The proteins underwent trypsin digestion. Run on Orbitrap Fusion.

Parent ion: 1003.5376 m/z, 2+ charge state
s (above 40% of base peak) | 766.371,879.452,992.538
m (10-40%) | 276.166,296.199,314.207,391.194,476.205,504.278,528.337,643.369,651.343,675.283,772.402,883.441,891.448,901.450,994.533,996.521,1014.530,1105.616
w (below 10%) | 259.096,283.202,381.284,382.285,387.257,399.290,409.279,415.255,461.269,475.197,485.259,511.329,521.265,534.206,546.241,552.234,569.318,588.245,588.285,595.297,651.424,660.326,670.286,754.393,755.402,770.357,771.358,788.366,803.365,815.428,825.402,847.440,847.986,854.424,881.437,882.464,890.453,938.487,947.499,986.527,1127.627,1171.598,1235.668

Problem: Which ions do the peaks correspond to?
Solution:
- y2, 276.166
- y3, 391.194
- y4, 504.278
- y5, 651.343
- y6, 766.371
- y7, 879.452
- y8, 992.538
- y9, 1105.616
- y15++, 890.453
- b3, 314.207
- b5, 528.337
- b6, 643.369
- b7, 772.402
- b8, 901.450
- b9, 1014.530
- b10, 1127.627
- y15-H2O++, 881.437
- y16-NH3++, 938.487
- b3-H2O, 296.199
- b4-H2O, 409.279
- b7-H2O, 754.393
- b8-H2O, 883.441
- b9-H2O, 996.521
- parent-H2O++, 994.533
- internal-ISLT, 415.255
- internal-EELL, 485.259

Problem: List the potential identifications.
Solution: LISLTDEELLIDFLDTR (0.99)

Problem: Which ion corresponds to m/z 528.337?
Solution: The signal at m/z 528.337 is annotated b5: the first 5 residues (LISLT), charge 1+.

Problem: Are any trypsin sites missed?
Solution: Missed sites: 0.